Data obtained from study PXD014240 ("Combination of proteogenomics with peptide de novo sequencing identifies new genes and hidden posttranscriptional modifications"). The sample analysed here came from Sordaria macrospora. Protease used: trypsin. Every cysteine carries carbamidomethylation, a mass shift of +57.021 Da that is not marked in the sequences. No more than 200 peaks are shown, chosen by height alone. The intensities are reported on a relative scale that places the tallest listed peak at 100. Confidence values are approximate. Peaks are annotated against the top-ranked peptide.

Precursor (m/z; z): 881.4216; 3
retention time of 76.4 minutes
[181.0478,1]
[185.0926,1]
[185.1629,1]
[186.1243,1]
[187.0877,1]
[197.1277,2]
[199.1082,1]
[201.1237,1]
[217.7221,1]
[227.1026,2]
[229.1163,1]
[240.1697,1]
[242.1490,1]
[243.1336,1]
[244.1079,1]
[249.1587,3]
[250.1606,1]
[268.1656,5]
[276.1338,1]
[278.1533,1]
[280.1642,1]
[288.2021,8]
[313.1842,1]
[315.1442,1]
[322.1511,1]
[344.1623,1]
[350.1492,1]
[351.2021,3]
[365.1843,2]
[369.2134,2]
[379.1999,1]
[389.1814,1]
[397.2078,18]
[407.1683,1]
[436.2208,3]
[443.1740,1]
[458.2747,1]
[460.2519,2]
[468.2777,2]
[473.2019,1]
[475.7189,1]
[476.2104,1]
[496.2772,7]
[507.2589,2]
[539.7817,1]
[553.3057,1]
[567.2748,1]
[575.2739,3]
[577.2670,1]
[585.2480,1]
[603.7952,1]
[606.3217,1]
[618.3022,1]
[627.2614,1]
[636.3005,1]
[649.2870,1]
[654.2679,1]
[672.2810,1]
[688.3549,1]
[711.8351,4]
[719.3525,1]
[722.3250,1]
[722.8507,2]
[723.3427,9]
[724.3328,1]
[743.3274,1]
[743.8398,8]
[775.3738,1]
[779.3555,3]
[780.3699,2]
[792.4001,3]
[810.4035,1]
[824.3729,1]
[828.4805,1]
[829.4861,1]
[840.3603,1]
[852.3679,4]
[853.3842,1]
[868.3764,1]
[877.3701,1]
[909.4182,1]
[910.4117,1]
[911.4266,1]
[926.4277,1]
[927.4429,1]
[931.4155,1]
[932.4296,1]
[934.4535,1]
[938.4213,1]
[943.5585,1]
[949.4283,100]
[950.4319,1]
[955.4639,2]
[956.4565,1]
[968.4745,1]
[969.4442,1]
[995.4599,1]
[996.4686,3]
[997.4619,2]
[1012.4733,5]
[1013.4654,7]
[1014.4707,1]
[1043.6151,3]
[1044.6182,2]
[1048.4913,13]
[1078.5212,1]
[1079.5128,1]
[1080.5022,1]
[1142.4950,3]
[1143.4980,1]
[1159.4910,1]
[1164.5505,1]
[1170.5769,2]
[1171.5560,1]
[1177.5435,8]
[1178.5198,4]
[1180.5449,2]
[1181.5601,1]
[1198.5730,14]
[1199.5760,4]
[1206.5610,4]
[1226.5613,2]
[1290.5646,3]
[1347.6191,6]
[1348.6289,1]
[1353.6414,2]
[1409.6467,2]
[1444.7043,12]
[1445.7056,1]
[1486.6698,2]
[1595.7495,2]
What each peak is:
185.0926  b2-H2O+
197.1277  int. VP
199.1082  int. PE-CO
201.1237  int. EV-CO
227.1026  int. PE
229.1163  int. EV
243.1336  int. LE
244.1079  int. GW
268.1656  int. PGL
276.1338  int. FQ
278.1533  y2+
313.1842  b3-H2O+
315.1442  int. QW
322.1511  int. WY-CO
350.1492  int. WY
365.1843  y3+
397.2078  int. PGLE
407.1683  int. WYG
436.2208  y4+
443.1740  int. PESE
460.2519  b4-H2O+
496.2772  int. PGLEV
507.2589  y5+
585.2480  int. PESEAA
606.3217  b5+
636.3005  y6+
722.8507  y14++
775.3738  b6-NH3+
792.4001  b6+
852.3679  y8+
931.4155  y9-H2O+
949.4283  y9+
950.4319  y9+ M+1
955.4639  b7+
995.4599  b8-NH3+
1012.4733  b8+
1048.4913  y10+
1170.5769  a9+
1177.5435  y11+
1180.5449  b9-H2O+
1198.5730  b9+
1199.5760  b9+ M+1
1444.7043  y14+
1445.7056  y14+ M+1
Peptide call: TTKFQWYGWPGLEVPESEAASMK (confidence 99%)
Modified residues: none; Elemental formula: C122H176N28O36S; Share of listed intensity explained: 61%; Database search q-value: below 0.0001; Organism: Sordaria macrospora